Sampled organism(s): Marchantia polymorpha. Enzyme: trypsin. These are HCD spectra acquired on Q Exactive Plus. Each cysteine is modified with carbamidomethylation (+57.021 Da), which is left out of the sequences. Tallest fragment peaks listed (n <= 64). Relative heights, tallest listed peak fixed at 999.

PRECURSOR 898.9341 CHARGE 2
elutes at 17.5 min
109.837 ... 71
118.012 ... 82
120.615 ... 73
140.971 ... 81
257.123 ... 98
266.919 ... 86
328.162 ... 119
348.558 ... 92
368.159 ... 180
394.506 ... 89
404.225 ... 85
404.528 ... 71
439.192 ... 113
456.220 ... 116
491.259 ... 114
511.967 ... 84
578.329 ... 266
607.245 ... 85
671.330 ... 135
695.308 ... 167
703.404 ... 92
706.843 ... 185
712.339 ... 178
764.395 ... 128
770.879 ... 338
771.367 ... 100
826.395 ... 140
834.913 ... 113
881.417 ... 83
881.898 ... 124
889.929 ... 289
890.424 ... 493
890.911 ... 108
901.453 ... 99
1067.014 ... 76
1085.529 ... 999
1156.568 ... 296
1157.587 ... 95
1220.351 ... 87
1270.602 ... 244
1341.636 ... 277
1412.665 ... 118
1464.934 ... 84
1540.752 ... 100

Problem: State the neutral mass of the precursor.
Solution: Mass (neutral) 1795.854 Da, computed as (m/z − 1.00728) × 2.

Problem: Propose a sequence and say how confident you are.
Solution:
  GAQGAAANAPSHTTASGATR	99%

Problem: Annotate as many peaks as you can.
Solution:
mz,ion
404.225,y4
491.259,y5
764.395,y8
901.453,y9
1085.529,y11
1156.568,y12
1270.602,y13
1341.636,y14
671.330,y14^2+
1412.665,y15
706.843,y15^2+
1540.752,y17
770.879,y17^2+
834.913,y18^2+
257.123,b3
456.220,b6
712.339,b9
826.395,y18-NH3^2+
368.159,b5-NH3
439.192,b6-NH3
695.308,b9-NH3
889.929,parent-H2O^2+
890.424,parent-NH3^2+
328.162,AQGA internal

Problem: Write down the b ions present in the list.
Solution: b3, b6 and b9.